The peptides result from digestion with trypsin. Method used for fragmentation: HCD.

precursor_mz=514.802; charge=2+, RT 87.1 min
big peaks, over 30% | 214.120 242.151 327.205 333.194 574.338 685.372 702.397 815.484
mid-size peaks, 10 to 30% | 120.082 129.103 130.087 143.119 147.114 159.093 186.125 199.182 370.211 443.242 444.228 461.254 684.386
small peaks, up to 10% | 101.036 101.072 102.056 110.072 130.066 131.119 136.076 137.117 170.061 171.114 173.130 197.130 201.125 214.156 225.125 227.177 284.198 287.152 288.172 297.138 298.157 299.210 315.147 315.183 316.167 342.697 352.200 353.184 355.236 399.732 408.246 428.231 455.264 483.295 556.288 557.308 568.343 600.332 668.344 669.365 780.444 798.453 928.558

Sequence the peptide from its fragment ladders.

Since the precursor at m/z 514.802 has charge 2+, its neutral mass is 1027.589 Da.

y series (read from the C-terminus; start 19.018, water plus a proton):
y1 147.114: +128.096 = K
y2 333.194: +186.080 = W
y3 461.254: +128.060 = Q
y4 574.338: +113.084 = L/I
y5 702.397: +128.059 = Q
y6 815.484: +113.087 = L/I
MH+ exceeds the last y ion by 213.11, corresponding to a gap that fits G + R, or N + V (order open)

b series from the N-terminal end, starting value H+ (1.007):
b1 101.036: +100.029 = G with the terminal +43.01
b2 214.120: +113.084 = L/I
b3 327.205: +113.085 = L/I
b4 455.264: +128.059 = Q
b5 568.343: +113.079 = L/I
The whole peptide (MH+ - H2O) lies 442.24 above the last b ion, matching a stretch of undetermined residues

The peptide comes out as (+43.01)-GLLQLQWK, calculated mass 1027.581 Da. The masses do not tell L from I, so that choice is not read from the ladders.

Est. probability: 0.99
Peak labels:
| m/z | ion |
|---|---|
| 147.114 | y1 |
| 333.194 | y2 |
| 461.254 | y3 |
| 574.338 | y4 |
| 702.397 | y5 |
| 815.484 | y6 |
| 408.246 | y6^2 |
| 101.036 | b1 |
| 214.120 | b2 |
| 327.205 | b3 |
| 455.264 | b4 |
| 568.343 | b5 |
| 129.103 | y1-H2O |
| 130.087 | y1-NH3 |
| 315.183 | y2-H2O |
| 316.167 | y2-NH3 |
| 443.242 | y3-H2O |
| 444.228 | y3-NH3 |
| 557.308 | y4-NH3 |
| 685.372 | y5-NH3 |
| 798.453 | y6-NH3 |
| 399.732 | y6-NH3^2 |
| 186.125 | a2 |
| 299.210 | a3 |
| 199.182 | internal-LL-CO |
| 214.156 | internal-LQ-CO |
| 227.177 | internal-LL |
| 242.151 | internal-LQ |
| 287.152 | internal-QW-CO |
| 315.147 | internal-QW |
| 355.236 | internal-LLQ |
| 370.211 | internal-QLQ |
| 428.231 | internal-LQW |
| 483.295 | internal-LQLQ |
| 556.288 | internal-QLQW |
| 101.072 | Imm-Q |
| 159.093 | Imm-W |